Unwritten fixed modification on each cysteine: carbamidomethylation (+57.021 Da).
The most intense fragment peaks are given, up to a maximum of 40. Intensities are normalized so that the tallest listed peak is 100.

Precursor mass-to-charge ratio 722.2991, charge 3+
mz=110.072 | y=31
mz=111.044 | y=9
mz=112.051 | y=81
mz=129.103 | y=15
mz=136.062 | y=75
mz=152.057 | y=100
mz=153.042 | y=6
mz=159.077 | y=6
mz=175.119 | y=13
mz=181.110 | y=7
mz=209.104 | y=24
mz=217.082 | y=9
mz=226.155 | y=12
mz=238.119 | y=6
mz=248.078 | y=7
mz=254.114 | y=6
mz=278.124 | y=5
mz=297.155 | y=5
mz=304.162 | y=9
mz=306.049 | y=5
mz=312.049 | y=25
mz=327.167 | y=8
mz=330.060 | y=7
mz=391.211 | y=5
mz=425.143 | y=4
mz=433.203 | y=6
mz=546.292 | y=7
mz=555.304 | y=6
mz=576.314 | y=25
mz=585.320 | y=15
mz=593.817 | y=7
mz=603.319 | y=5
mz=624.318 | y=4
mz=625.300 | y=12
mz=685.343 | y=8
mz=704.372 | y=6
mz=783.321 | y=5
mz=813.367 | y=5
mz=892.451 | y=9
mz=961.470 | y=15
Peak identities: none
Potential peptides: no reliable match
Neutral mass: 2163.875 Da

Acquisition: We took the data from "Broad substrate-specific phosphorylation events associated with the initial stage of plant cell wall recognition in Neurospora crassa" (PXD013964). Organism(s): Neurospora crassa. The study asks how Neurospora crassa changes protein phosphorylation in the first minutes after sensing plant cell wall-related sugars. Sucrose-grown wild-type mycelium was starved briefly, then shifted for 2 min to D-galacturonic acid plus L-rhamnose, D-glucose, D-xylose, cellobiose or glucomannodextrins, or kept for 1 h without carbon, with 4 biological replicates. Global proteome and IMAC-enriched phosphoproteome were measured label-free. Sample details: strain: FGSC 2489; genotype: wild type; medium: Vogel's salts, pre-grown on 2% sucrose; treatment: D-glucose; dose: 2 mM; time: 2 minute; extract: IMAC phosphopeptide enrichment. The instrument used was Q Exactive.